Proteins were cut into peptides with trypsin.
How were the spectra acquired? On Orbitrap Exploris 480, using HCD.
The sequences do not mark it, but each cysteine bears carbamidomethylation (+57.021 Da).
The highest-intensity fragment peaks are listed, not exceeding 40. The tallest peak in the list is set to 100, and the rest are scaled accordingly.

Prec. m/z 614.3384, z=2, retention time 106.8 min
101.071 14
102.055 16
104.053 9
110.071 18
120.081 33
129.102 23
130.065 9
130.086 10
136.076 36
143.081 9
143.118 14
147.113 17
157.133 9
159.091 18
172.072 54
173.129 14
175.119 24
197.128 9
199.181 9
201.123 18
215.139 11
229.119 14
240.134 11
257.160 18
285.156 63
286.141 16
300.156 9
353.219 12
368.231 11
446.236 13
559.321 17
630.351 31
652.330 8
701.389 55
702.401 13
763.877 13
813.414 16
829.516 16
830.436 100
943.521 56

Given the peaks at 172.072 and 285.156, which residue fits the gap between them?
The difference is 113.084, which corresponds to leucine or isoleucine (L/I), residue mass 113.084.

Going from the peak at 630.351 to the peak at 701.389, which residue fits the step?
gap=71.038; residue=alanine (A); residue mass=71.037

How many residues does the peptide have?
Peptide length = 12 residues.

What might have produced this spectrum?
GNLLEAAIEAAR
Est. probability: 99%

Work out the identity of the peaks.
102.06: imm E
143.08: internal AA
172.07: b2
175.12: y1
257.16: a3
285.16: b3
446.24: y4
559.32: y5
630.35: y6
652.33: b7-NH3
701.39: y7
813.41: y8-NH3
830.44: y8
943.52: y9

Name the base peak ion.
It is y8 at m/z 830.436: the last 8 residues (EAAIEAAR), charge 1+.

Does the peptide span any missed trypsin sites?
The peptide contains none.

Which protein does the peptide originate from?
Methylmalonyl-CoA mutase (pRL90299, Q1M8E3, Rhizobium johnstonii), residues 512 to 523; number of other genes with the same peptide: 7.

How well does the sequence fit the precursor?
The theoretical value, m/z 614.3382, yields a relative error of +0.3 ppm.